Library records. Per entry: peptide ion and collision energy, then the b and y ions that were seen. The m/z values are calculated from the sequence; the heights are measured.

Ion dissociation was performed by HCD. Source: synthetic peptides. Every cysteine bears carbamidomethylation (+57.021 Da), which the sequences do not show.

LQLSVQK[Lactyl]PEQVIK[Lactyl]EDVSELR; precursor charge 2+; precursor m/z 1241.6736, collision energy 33
1) '175.12': 212 (y1)
2) '242.15': 377 (b2)
3) '288.20': 106 (y2)
4) '355.23': 77 (b3)
5) '603.35': 145 (y5)
6) '669.39': 58 (b6)
7) '718.37': 82 (y6)
8) '847.42': 104 (y7)
9) '869.51': 68 (b7)
10) '1047.53': 97 (y8)
11) '1160.62': 198 (y9)
12) '1259.68': 119 (y10)
13) '1387.74': 112 (y11)
14) '1613.84': 1000 (y13)
15) '1813.95': 147 (y14)

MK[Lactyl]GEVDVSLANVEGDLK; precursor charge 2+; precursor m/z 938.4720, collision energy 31
1) '147.11': 242 (y1)
2) '260.20': 232 (y2)
3) '332.16': 1000 (b2)
4) '375.22': 54 (y3)
5) '389.19': 438 (b3)
6) '423.22': 13 (y8^2+)
7) '432.25': 337 (y4)
8) '518.23': 555 (b4)
9) '523.28': 49 (y10^2+)
10) '561.29': 294 (y5)
11) '658.33': 53 (b12^2+)
12) '660.36': 226 (y6)
13) '732.32': 206 (b6)
14) '774.40': 315 (y7)
15) '831.39': 19 (b7)
16) '845.44': 409 (y8)
17) '872.95': 16 (y16^2+)
18) '918.42': 49 (b8)
19) '958.52': 155 (y9)
20) '1045.55': 682 (y10)
21) '1102.54': 14 (b10)
22) '1144.62': 247 (y11)
23) '1216.59': 28 (b11)
24) '1259.65': 379 (y12)
25) '1358.72': 221 (y13)
26) '1487.76': 44 (y14)
27) '1544.78': 457 (y15)
28) '1744.90': 19 (y16)

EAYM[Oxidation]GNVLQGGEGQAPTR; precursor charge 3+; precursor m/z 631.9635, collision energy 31
1) '175.12': 531 (y1)
2) '201.09': 71 (b2)
3) '315.17': 59 (y6^2+)
4) '364.15': 17 (b3)
5) '373.22': 455 (y3)
6) '408.20': 19 (y8^2+)
7) '444.26': 335 (y4)
8) '500.74': 33 (y10^2+)
9) '511.19': 76 (b4)
10) '568.21': 33 (b5)
11) '572.32': 70 (y5)
12) '606.82': 13 (y12^2+)
13) '629.34': 624 (y6)
14) '682.25': 170 (b6)
15) '758.38': 84 (y7)
16) '781.32': 414 (b7)
17) '815.40': 182 (y8)
18) '847.40': 83 (y16^2+)
19) '872.42': 1000 (y9)
20) '894.40': 67 (b8)
21) '1000.48': 375 (y10)
22) '1022.46': 25 (b9)
23) '1113.56': 11 (y11)
24) '1265.55': 5 (b12)

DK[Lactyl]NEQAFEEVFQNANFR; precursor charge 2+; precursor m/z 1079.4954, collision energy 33
1) '175.12': 685 (y1)
2) '316.15': 676 (b2)
3) '322.19': 149 (y2)
4) '430.19': 497 (b3)
5) '436.23': 265 (y3)
6) '507.27': 210 (y4)
7) '559.24': 572 (b4)
8) '621.31': 380 (y5)
9) '749.37': 429 (y6)
10) '758.33': 211 (b6)
11) '896.44': 900 (y7)
12) '995.51': 602 (y8)
13) '1124.55': 655 (y9)
14) '1253.59': 719 (y10)
15) '1400.66': 1000 (y11)
16) '1471.70': 659 (y12)
17) '1599.76': 254 (y13)
18) '1842.84': 100 (y15)

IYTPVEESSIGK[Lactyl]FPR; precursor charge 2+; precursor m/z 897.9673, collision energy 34
1) '175.12': 647 (y1)
2) '272.17': 582 (y2)
3) '277.15': 410 (b2)
4) '378.20': 130 (b3)
5) '419.24': 1000 (y3)
6) '619.36': 69 (y4)
7) '676.38': 460 (y5)
8) '709.37': 118 (y12^2+)
9) '759.89': 60 (y13^2+)
10) '789.46': 196 (y6)
11) '876.49': 310 (y7)
12) '963.53': 492 (y8)
13) '1092.57': 581 (y9)
14) '1221.61': 884 (y10)
15) '1320.68': 295 (y11)
16) '1417.73': 980 (y12)
17) '1518.78': 140 (y13)

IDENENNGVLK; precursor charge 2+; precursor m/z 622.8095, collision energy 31
1) '147.11': 639 (y1)
2) '229.12': 997 (b2)
3) '260.20': 456 (y2)
4) '358.16': 95 (b3)
5) '359.27': 30 (y3)
6) '416.29': 210 (y4)
7) '444.23': 119 (y8^2+)
8) '472.20': 106 (b4)
9) '508.75': 15 (y9^2+)
10) '530.33': 48 (y5)
11) '566.27': 24 (y10^2+)
12) '644.37': 522 (y6)
13) '773.42': 303 (y7)
14) '886.35': 28 (b8)
15) '887.46': 788 (y8)
16) '985.42': 41 (b9)
17) '1016.50': 417 (y9)
18) '1098.51': 42 (b10)
19) '1131.53': 1000 (y10)

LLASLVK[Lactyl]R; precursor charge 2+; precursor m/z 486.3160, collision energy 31
1) '175.12': 131 (y1)
2) '227.18': 474 (b2)
3) '294.20': 31 (y4^2+)
4) '298.21': 44 (b3)
5) '337.71': 2 (y5^2+)
6) '373.23': 4 (y6^2+)
7) '375.24': 53 (y2)
8) '385.24': 31 (b4)
9) '474.30': 148 (y3)
10) '498.33': 39 (b5)
11) '587.39': 132 (y4)
12) '674.42': 328 (y5)
13) '745.46': 1000 (y6)
14) '858.54': 113 (y7)

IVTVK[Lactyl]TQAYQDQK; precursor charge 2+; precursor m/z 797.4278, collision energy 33
1) '147.11': 83 (y1)
2) '213.16': 474 (b2)
3) '275.17': 147 (y2)
4) '314.21': 385 (b3)
5) '390.20': 297 (y3)
6) '518.26': 221 (y4)
7) '591.29': 142 (y9^2+)
8) '681.32': 306 (y5)
9) '752.36': 386 (y6)
10) '880.42': 222 (y7)
11) '981.46': 1000 (y8)
12) '1181.58': 634 (y9)
13) '1280.65': 251 (y10)
14) '1381.70': 324 (y11)

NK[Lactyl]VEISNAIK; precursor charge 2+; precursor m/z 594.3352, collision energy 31
1) '147.11': 1000 (y1)
2) '260.20': 339 (y2)
3) '315.17': 433 (b2)
4) '331.23': 398 (y3)
5) '414.23': 38 (b3)
6) '521.28': 16 (b9^2+)
7) '532.31': 98 (y5)
8) '645.39': 257 (y6)
9) '743.39': 36 (b6)
10) '774.44': 177 (y7)
11) '857.44': 98 (b7)
12) '873.50': 228 (y8)

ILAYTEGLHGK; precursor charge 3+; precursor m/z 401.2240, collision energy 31
1) '147.11': 191 (y1)
2) '204.13': 256 (y2)
3) '227.18': 440 (b2)
4) '256.15': 64 (y5^2+)
5) '298.21': 49 (b3)
6) '320.67': 39 (y6^2+)
7) '341.19': 408 (y3)
8) '371.20': 158 (y7^2+)
9) '452.73': 230 (y8^2+)
10) '454.28': 50 (y4)
11) '461.28': 5 (b4)
12) '488.25': 214 (y9^2+)
13) '511.30': 413 (y5)
14) '544.79': 144 (y10^2+)
15) '640.34': 380 (y6)
16) '691.37': 2 (b6)
17) '741.39': 1000 (y7)
18) '748.39': 5 (b7)
19) '904.45': 279 (y8)
20) '975.49': 98 (y9)

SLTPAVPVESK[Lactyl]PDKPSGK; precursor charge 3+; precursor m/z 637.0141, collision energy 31
1) '147.11': 53 (y1)
2) '201.12': 701 (b2)
3) '204.13': 25 (y2)
4) '291.17': 15 (y3)
5) '302.17': 419 (b3)
6) '364.70': 99 (y7^2+)
7) '388.22': 135 (y4)
8) '470.26': 28 (b5)
9) '508.27': 54 (y9^2+)
10) '516.31': 148 (y5)
11) '569.33': 27 (b6)
12) '572.80': 67 (y10^2+)
13) '591.32': 2 (b11^2+)
14) '622.33': 60 (y11^2+)
15) '631.34': 49 (y6)
16) '670.86': 1000 (y12^2+)
17) '697.36': 3 (b13^2+)
18) '720.39': 231 (y13^2+)
19) '728.39': 445 (y7)
20) '755.91': 83 (y14^2+)
21) '804.44': 437 (y15^2+)
22) '854.96': 15 (y16^2+)
23) '911.50': 14 (y17^2+)
24) '928.51': 17 (y8)
25) '1015.54': 104 (y9)
26) '1144.58': 108 (y10)
27) '1243.65': 36 (y11)
28) '1340.71': 297 (y12)
29) '1510.81': 2 (y14)

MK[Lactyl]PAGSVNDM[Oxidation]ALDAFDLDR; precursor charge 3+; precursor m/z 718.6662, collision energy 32
1) '175.12': 792 (y1)
2) '202.12': 38 (y3^2+)
3) '290.15': 73 (y2)
4) '332.16': 931 (b2)
5) '333.17': 212 (y5^2+)
6) '368.68': 9 (y6^2+)
7) '403.23': 355 (y3)
8) '429.21': 121 (b8^2+)
9) '429.22': 121 (b3)
10) '486.73': 378 (b9^2+)
11) '500.25': 192 (b4)
12) '518.26': 354 (y4)
13) '518.26': 354 (y9^2+)
14) '560.24': 301 (b10^2+)
15) '595.76': 62 (b11^2+)
16) '644.31': 171 (b6)
17) '652.30': 21 (b12^2+)
18) '665.33': 266 (y5)
19) '736.36': 519 (y6)
20) '743.38': 278 (b7)
21) '745.34': 16 (b14^2+)
22) '851.39': 1000 (y7)
23) '863.39': 84 (y16^2+)
24) '911.92': 26 (y17^2+)
25) '964.47': 598 (y8)
26) '972.45': 368 (b9)
27) '1035.51': 359 (y9)
28) '1182.55': 34 (y10)

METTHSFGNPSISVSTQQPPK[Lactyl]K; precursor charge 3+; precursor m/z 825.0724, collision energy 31
1) '147.11': 238 (y1)
2) '261.09': 33 (b2)
3) '347.23': 65 (y2)
4) '399.23': 9 (y6^2+)
5) '444.28': 165 (y3)
6) '503.21': 66 (b9^2+)
7) '541.33': 1000 (y4)
8) '551.73': 16 (b10^2+)
9) '595.25': 44 (b11^2+)
10) '600.24': 39 (b5)
11) '669.39': 37 (y5)
12) '687.28': 109 (b6)
13) '734.90': 13 (y13^2+)
14) '834.35': 8 (b7)
15) '891.37': 15 (b8)
16) '898.50': 88 (y7)
17) '966.94': 14 (b18^2+)
18) '985.53': 290 (y8)
19) '1005.41': 317 (b9)
20) '1056.54': 22 (y19^2+)
21) '1084.60': 94 (y9)
22) '1102.46': 38 (b10)
23) '1171.63': 157 (y10)
24) '1189.49': 35 (b11)
25) '1284.72': 28 (y11)
26) '1302.58': 18 (b12)
27) '1371.75': 13 (y12)
28) '1389.61': 60 (b13)
29) '1676.76': 12 (b16)